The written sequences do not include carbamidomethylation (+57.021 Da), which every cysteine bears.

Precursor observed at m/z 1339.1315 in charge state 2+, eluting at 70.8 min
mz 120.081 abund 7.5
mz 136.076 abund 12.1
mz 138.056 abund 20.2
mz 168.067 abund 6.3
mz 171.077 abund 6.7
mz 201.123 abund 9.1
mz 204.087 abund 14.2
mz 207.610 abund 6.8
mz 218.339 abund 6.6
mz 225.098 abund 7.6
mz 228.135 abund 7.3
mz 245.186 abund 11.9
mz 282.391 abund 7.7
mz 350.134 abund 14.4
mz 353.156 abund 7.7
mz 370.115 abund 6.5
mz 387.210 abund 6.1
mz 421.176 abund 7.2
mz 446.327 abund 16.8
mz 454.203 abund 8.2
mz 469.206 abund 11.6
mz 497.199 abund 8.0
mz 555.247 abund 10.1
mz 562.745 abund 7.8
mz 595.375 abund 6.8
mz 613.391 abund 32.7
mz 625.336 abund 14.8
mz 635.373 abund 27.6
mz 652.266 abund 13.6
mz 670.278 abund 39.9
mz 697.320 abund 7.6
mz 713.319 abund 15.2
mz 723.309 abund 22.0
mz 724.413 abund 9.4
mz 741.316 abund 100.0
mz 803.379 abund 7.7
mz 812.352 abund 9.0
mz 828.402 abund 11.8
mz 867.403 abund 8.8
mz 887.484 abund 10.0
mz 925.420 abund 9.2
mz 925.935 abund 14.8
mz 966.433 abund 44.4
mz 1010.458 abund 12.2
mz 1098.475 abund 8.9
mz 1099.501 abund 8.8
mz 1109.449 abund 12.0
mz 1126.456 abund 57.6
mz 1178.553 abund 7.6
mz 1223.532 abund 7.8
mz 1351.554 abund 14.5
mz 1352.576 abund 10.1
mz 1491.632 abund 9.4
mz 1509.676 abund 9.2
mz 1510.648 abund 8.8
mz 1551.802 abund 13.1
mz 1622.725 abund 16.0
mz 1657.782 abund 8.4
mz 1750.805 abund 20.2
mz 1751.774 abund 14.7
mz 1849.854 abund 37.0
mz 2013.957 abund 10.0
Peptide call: HSQTTDAPQCPQGTLQVYEGFSLL
ID confidence: 0.99
Alternatives: -
Mods: only the fixed ones
Formula: C116H177N31O40S
Monoisotopic mass: 2676.2490 Da
Precursor mass error: -0.2 ppm
Intensity explained: 60%
Cleavages seen: 14 of 23
Precursor neutral mass: 2676.248 Da
Stretches of unproven order: H1-S2, P8-Q9, G13-L15, Y18-S22
Assignments:
741.316  b7
1126.456  b10
966.433  b9
670.278  b6
1849.854  b17
723.309  b7-18
1750.805  b16
1622.725  b15
713.319  a7
1351.554  b12
350.134  int(YEG)
652.266  b6-18
1551.802  y14
136.076  Y immonium
1109.449  b10-17
245.186  y2
828.402  y7
555.247  b5
1491.632  b14-18
925.420  b17^2
201.123  int(SL)
454.203  b4
497.199  int(YEGF)
1223.532  b11
353.156  b3
225.098  b2
120.081  F immonium
228.135  int(QV)

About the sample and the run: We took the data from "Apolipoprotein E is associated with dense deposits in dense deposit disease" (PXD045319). The biological source of the sample is Homo sapiens. The sample: material: laser-microdissected glomeruli (FFPE kidney biopsy). Peptides were produced with trypsin as the protease.